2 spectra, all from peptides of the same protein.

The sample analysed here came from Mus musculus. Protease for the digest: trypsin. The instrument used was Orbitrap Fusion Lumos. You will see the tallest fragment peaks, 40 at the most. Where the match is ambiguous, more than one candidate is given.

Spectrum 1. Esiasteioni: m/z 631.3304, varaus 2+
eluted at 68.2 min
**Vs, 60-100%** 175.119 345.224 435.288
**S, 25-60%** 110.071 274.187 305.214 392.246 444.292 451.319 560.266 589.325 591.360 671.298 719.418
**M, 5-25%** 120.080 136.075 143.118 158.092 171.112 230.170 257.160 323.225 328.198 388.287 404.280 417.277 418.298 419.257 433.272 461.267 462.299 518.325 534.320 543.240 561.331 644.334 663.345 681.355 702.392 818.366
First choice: [+304.2071]-SC[+47.9847]QFVAVR
How sure: 0.90
Other possibilities: n/a
Peak annotations:
175.12 → y1 +R
274.19 → y2 +V
345.22 → y3 +A
444.29 → y4 +V
591.36 → y5 +F
719.42 → y6 +Q
392.25 → b1 +[+304.2071]-S
543.24 → b2 +C[+47.9847]
671.30 → b3 +Q
818.37 → b4 +F
158.09 → y1-NH3
257.16 → y2-NH3
328.20 → y3-NH3
702.39 → y6-NH3
143.12 → internal-VA-CO
171.11 → internal-VA
120.08 → Imm-F
305.21 → whole tag

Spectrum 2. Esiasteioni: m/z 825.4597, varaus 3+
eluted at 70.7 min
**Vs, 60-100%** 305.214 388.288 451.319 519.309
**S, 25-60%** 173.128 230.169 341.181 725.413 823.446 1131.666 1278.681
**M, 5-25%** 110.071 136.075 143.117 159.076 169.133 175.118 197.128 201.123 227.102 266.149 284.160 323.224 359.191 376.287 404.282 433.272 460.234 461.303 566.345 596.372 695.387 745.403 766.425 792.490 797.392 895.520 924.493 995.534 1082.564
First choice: SLTGIEYK[+304.2071]PVSATGAEDK[+304.2071]
How sure: 0.99
Other possibilities: n/a
Peak annotations:
451.32 → y1 +K[+304.2071]
566.35 → y2 +D
695.39 → y3 +E
766.43 → y4 +A
823.45 → y5 +G
924.49 → y6 +T
995.53 → y7 +A
1082.56 → y8 +S
1278.68 → y10 +PV
201.12 → b2 +SL
359.19 → b4 +TG
284.16 → b3-H2O
341.18 → b4-H2O
173.13 → a2
725.41 → internal-EYK[+304.2071]
792.49 → internal-YK[+304.2071]PV
136.08 → Imm-Y
305.21 → whole tag

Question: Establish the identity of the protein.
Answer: Bifunctional glutamate/proline--tRNA ligase (Eprs1, Q8CGC7).